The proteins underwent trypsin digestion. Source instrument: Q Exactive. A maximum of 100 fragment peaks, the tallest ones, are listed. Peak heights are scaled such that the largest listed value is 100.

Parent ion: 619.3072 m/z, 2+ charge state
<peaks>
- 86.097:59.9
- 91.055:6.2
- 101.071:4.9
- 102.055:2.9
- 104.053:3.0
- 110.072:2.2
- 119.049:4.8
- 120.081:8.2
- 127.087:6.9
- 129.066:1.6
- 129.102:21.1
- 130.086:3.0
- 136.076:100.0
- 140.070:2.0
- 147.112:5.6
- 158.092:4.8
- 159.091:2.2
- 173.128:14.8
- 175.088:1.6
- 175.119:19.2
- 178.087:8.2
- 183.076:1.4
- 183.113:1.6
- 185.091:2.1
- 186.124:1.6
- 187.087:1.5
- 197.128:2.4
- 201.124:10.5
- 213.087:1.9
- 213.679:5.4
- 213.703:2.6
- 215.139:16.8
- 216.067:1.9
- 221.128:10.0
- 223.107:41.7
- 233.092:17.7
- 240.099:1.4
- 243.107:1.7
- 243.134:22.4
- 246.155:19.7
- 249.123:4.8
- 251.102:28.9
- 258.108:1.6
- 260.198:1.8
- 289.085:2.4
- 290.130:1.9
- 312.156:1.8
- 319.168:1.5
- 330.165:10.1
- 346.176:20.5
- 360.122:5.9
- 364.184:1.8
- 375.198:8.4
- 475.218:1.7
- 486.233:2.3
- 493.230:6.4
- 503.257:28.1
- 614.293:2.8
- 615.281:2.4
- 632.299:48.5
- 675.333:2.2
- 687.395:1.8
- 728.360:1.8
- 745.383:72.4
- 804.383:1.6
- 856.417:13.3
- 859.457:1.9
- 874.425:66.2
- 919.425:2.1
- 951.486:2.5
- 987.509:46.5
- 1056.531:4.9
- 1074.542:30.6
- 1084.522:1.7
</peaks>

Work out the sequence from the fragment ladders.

The 2+ precursor ion, m/z 619.3072, has neutral mass 1236.600 Da.

y ladder, starting at 19.018 for water plus a proton, read from the C-terminus:
y1 175.119: +156.101 = R
y2 246.155: +71.036 = A
y3 375.198: +129.043 = E
y4 503.257: +128.059 = Q
y5 632.299: +129.042 = E
y6 745.383: +113.084 = L/I
y7 874.425: +129.042 = E
y8 987.509: +113.084 = L/I
y9 1074.542: +87.033 = S
Beyond the last y ion, up to the whole peptide (MH+): 163.07 = Y

b fragments, read from the N-terminus, starting with one proton (1.007):
b2 251.102: +250.095 = a gap that may be S + Y (this step gives no order)
b3 364.184: +113.082 = L/I
b4 493.230: +129.046 = E

Peptide match YSLELEQEAR; calc. mass 1236.599 Da. These steps cannot tell L from I.

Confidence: 0.99
Annotation: 175.119 is y1, 246.155 is y2, 375.198 is y3, 503.257 is y4, 632.299 is y5, 745.383 is y6, 874.425 is y7, 987.509 is y8, 1074.542 is y9, 251.102 is b2, 364.184 is b3, 493.230 is b4, 158.092 is y1-NH3, 486.233 is y4-NH3, 614.293 is y5-H2O, 728.360 is y6-NH3, 856.417 is y7-H2O, 1056.531 is y9-H2O, 233.092 is b2-H2O, 346.176 is b3-H2O, 475.218 is b4-H2O, 223.107 is a2, 173.128 is int SL-CO, 183.113 is int SL-H2O, 201.124 is int SL, 215.139 is int LE-CO, 240.099 is int EQ-H2O, 243.134 is int LE, 258.108 is int EQ, 312.156 is int SLE-H2O, 330.165 is int SLE, 86.097 is L/I immonium, 101.071 is Q immonium, 102.055 is E immonium, 136.076 is Y immonium